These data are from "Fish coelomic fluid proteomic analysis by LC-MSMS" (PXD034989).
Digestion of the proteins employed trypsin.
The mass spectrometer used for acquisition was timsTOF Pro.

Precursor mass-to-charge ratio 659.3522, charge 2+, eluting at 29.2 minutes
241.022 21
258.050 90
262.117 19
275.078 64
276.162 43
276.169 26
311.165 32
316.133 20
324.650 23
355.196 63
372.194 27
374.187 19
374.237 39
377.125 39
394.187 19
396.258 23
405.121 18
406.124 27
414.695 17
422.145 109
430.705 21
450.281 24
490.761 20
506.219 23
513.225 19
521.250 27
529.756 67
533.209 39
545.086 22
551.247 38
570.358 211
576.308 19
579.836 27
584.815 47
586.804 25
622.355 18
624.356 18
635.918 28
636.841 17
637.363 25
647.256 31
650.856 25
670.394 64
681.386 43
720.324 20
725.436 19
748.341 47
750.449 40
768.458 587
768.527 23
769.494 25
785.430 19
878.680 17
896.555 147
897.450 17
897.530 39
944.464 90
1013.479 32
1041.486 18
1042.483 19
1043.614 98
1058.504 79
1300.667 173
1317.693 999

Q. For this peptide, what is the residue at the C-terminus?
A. That is lysine (K).

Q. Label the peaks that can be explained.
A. 374.24: y3+ +NIK | 570.36: y5+ +PV | 768.46: y7+ +PT | 896.56: y8+ +K | 1043.61: y9+ +F | 275.08: b2+ +C[+57.0215]N | 422.15: b3+ +F | 748.34: b6+ +KPT | 944.46: b8+ +PV | 1058.50: b9+ +N | 529.76: b9++ | 750.45: y7-H2O+ | 258.05: b2-NH3+ | 405.12: b3-NH3+ | 533.21: b4-NH3+ | 1041.49: b9-NH3+ | 1317.69: precursor+ | 262.12: internal NF | 276.17: internal FK | 622.36: internal PTPVNI | 1042.48: b9-NH3+ M+1

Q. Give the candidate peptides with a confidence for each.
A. C[+57.0215]NFKPTPVNIK (prob. 0.99)

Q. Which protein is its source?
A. HHIP-like protein 1 (LOC113118711, A0A6P6RF95, Carassius auratus), residues 619 to 629 (other genes whose proteins hold it: 15).

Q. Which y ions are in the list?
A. y3, y5, y7, y8 and y9.

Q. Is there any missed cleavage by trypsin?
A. Zero missed sites.

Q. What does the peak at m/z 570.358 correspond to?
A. m/z 570.358 is identified as y5+, representing the last 5 residues (PVNIK), charge 1+.